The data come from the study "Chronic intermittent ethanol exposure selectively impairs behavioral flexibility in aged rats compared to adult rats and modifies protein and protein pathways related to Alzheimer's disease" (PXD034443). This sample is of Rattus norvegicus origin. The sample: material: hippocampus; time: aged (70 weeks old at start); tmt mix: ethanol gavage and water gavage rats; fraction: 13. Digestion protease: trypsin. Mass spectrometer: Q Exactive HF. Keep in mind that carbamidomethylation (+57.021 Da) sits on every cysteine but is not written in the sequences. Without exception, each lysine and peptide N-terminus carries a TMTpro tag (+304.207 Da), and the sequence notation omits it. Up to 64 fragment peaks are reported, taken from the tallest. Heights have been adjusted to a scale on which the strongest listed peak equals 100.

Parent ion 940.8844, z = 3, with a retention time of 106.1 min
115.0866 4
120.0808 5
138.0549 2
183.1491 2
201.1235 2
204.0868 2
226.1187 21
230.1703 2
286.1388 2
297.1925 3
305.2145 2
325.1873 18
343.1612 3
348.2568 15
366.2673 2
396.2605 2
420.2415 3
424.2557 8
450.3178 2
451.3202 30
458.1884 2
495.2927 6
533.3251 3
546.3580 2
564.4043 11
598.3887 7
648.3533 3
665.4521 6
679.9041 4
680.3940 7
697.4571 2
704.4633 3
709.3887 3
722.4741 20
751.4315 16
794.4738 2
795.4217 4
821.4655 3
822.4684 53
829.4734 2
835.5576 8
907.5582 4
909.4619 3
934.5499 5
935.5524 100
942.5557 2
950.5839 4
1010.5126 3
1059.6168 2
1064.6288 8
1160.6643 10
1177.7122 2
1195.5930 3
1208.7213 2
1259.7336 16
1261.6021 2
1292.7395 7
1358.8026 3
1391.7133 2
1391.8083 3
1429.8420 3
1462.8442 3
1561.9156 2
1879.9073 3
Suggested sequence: DLFAALPQVVAVDINDLGTIK
Certainty: 0.99
Also possible: none
Elemental formula: C117[13C]14H216N26[15N]4O37
Monoisotopic mass: 2819.6294 Da
Precursor mass error: +0.7 ppm
Backbone bonds with an ion: 19 of 20
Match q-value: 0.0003
Source protein: Rho family-interacting cell polarization regulator 1 (Ripor1, Q4FZU8)
Location: 289-309
Protein's organism: Rattus norvegicus
Neutral mass: 2819.631 Da
Residues the ladder does not order: P7-Q8
Labelled peaks: 451.3202 -> y1 | 564.4043 -> y2 | 665.4521 -> y3 | 722.4741 -> y4 | 835.5576 -> y5 | 950.5839 -> y6 | 1064.6288 -> y7 | 1177.7122 -> y8 | 1292.7395 -> y9 | 1391.8083 -> y10 | 1462.8442 -> y11 | 1561.9156 -> y12 | 420.2415 -> b1 | 533.3251 -> b2 | 680.3940 -> b3 | 751.4315 -> b4 | 822.4684 -> b5 | 935.5524 -> b6 | 1160.6643 -> b8 | 1259.7336 -> b9 | 1358.8026 -> b10 | 1429.8420 -> b11 | 704.4633 -> y4-H2O | 934.5499 -> y15-H2O^2 | 794.4738 -> a5 | 907.5582 -> a6 | 226.1187 -> int(PQ) | 286.1388 -> int(AVD) | 325.1873 -> int(PQV) | 343.1612 -> int(DIN) | 424.2557 -> int(PQVV) | 458.1884 -> int(DIND) | 495.2927 -> int(PQVVA) | 120.0808 -> imm. F | 305.2145 -> intact tag